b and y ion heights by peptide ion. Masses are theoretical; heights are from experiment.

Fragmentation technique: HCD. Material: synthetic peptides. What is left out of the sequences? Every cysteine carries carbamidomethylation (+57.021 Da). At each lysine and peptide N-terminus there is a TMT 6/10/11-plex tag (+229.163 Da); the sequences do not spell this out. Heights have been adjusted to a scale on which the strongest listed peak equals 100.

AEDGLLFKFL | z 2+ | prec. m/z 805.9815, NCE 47
301.207 46 b1
430.250 34 b2
505.336 10 y6++
545.277 100 b3
602.298 97 b4
636.428 18 y3
715.382 88 b5
783.497 14 y4
828.466 38 b6
896.581 5 y5
975.535 8 b7

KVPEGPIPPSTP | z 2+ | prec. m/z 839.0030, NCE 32
116.071 3 y1
217.118 3 y2
401.203 9 y4
498.256 100 y5
533.837 9 b6++
587.428 13 b1
590.379 52 b7++
638.905 7 b8++
686.497 25 b2
730.948 3 b10++
781.471 3 b11++
912.592 6 b4
969.613 6 b5
1066.666 4 b6
1179.750 42 b7

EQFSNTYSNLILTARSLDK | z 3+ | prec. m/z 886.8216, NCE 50
359.213 100 b1
376.276 60 y1
487.271 87 b2
491.303 14 y2
604.387 7 y3
634.340 43 b3
691.419 15 y4
721.372 35 b4
835.415 44 b5
936.462 26 b6
1099.526 6 b7
1186.558 3 b8
1300.601 6 b9

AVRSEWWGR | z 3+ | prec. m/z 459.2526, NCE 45
175.119 89 y1
232.140 47 y2
278.692 23 b3++
301.207 100 b1
322.208 7 b4++
386.729 34 b5++
400.276 48 b2
418.220 57 y3
479.769 4 b6++
538.275 3 y8++
556.377 2 b3
604.299 40 y4
643.409 2 b4
733.342 11 y5
772.451 6 b5
820.374 31 y6

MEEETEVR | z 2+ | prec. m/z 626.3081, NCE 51
175.119 100 y1
274.187 65 y2
361.211 29 b1
403.230 4 y3
490.253 43 b2
504.278 9 y4
619.296 47 b3
633.320 4 y5
748.339 31 b4
762.363 4 y6
849.386 7 b5
891.405 2 y7
978.429 1 b6

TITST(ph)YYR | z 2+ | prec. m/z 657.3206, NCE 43
175.119 100 y1
331.218 61 b1
338.182 15 y2
444.302 51 b2
501.246 17 y3
545.350 50 b3
632.382 7 b4

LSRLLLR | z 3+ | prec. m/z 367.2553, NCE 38
175.119 100 y1
288.203 47 y2
293.697 61 b3++
335.740 5 y5++
343.254 38 b1
350.239 23 b4++
379.256 22 y6++
401.287 59 y3
406.781 29 b5++
430.286 23 b2
514.371 38 y4
586.387 1 b3
699.471 1 b4
812.556 1 b5

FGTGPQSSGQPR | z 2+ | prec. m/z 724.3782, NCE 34
175.119 22 y1
272.172 60 y2
377.239 100 b1
400.230 10 y3
428.717 3 y8++
434.260 44 b2
457.252 17 y4
535.308 52 b3
544.284 16 y5
592.329 51 b4
631.316 21 y6
689.382 3 b5
759.374 3 y7
817.441 32 b6
856.427 25 y8
904.473 16 b7
913.449 46 y9
991.505 10 b8
1014.496 16 y10
1048.526 14 b9
1071.518 59 y11
1176.585 38 b10
1273.637 6 b11

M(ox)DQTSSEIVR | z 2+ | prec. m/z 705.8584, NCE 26
175.119 100 y1
274.187 7 y2
377.206 26 b1
387.271 55 y3
492.233 86 b2
603.346 9 y5
620.291 12 b3
690.378 18 y6
721.339 9 b4
791.426 14 y7
808.371 7 b5
895.403 6 b6
919.484 97 y8
1024.445 50 b7
1034.511 26 y9
1137.530 27 b8
1236.598 34 b9

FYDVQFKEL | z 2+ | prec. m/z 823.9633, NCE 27
377.239 41 b1
540.302 19 b2
618.402 16 y3
655.329 100 b3
693.895 49 b7++
754.397 20 b4
758.416 80 b8++
765.471 19 y4
882.456 16 b5
893.529 18 y5
992.598 56 y6
1107.625 12 y7
1270.688 15 y8

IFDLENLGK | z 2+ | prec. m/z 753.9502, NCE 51
343.254 52 b1
376.276 12 y1
433.297 23 y2
490.323 18 b2
546.381 8 y3
605.350 100 b3
660.424 4 y4
718.434 10 b4
789.467 1 y5
847.476 8 b5
961.519 2 b6

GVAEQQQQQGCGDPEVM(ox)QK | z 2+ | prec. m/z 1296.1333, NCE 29
287.192 4 b1
376.276 24 y1
386.260 16 b2
457.297 12 b3
504.334 16 y2
586.340 24 b4
651.370 16 y3
714.398 20 b5
750.438 8 y4
842.457 20 b6
970.516 20 b7
976.534 100 y6
1091.560 4 y7
1098.574 24 b8
1148.582 8 y8
1226.633 24 b9
1283.654 4 b10
1365.634 12 y10
1443.685 8 b11
1493.693 4 y11
1615.733 60 b13